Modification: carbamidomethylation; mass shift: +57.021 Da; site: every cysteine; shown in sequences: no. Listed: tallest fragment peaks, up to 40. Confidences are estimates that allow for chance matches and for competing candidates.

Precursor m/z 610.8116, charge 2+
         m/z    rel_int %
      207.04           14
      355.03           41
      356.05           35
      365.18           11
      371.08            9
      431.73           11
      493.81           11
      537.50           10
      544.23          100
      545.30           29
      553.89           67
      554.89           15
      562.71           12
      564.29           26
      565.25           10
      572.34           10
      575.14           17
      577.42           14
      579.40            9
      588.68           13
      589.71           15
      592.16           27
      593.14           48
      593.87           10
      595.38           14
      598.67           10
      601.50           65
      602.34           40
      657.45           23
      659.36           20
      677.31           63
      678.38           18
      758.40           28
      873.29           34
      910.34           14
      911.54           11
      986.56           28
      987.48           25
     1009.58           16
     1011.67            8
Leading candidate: SFLDTLPDNAK
Probability correct: 99%
PTMs: none
Monoisotopic mass: 1219.6085 Da
Error: +0.1 ppm
Bond coverage: 5 of 10
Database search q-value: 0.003
Protein's organism: Ceratopteris richardii
Measured neutral mass: 1219.609 Da
Specificity: one end was not made by the enzyme
Explained peaks: y(5) at 544.23, y(6) at 657.45, y(7) at 758.40, y(8) at 873.29, y(9) at 986.56, y(9)^2+ at 493.81, b(5) at 564.29, b(6) at 677.31, b(6)-H2O at 659.36, a(2) at 207.04, p-H2O^2+ at 601.50, y(5) isotope at 545.30, b(5) isotope at 565.25, b(6) isotope at 678.38

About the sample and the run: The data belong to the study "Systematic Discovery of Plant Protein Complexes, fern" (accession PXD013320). Sample source (organism): Ceratopteris richardii. Conditions of this sample: run type: fraction series; material: frond extract; extract: native extract, size exclusion chromatography. Peptides were produced with trypsin as the protease. Recorded on Orbitrap Fusion. Low-resolution MS/MS; allow 0.5 m/z on fragment masses.